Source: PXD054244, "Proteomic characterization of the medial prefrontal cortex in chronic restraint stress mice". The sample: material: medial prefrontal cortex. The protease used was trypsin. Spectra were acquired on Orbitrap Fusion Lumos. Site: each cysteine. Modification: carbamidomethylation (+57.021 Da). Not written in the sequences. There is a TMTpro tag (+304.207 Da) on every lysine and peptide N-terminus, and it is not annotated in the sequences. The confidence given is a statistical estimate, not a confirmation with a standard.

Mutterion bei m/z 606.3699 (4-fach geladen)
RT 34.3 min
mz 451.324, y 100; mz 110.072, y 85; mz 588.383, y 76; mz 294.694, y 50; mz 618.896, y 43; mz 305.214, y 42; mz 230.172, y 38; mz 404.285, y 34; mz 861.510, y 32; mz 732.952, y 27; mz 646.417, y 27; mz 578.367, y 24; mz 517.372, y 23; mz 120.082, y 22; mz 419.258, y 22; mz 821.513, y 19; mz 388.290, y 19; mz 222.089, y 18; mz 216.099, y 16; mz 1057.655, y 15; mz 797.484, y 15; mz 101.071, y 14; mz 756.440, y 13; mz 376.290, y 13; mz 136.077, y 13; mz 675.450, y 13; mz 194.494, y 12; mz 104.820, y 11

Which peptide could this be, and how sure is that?
VIETGKIDQEIHK
Chance of being right: 99%

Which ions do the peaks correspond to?
mz,ion
101.071,imm. Q
110.072,imm. H
294.694,y2++
305.214,tag ion
376.290,a1
404.285,b1
451.324,y1
517.372,b2
588.383,y2
618.896,b6++
646.417,b3
675.450,b7++
732.952,b8++
861.510,b10++

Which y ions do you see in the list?
y1 and y2.

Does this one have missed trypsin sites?
1 altogether: after K6.

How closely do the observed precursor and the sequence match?
The calculated value is m/z 606.3676, and the resulting error is +3.8 ppm.

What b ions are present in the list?
b1, b2, b3, b6, b7, b8 and b10.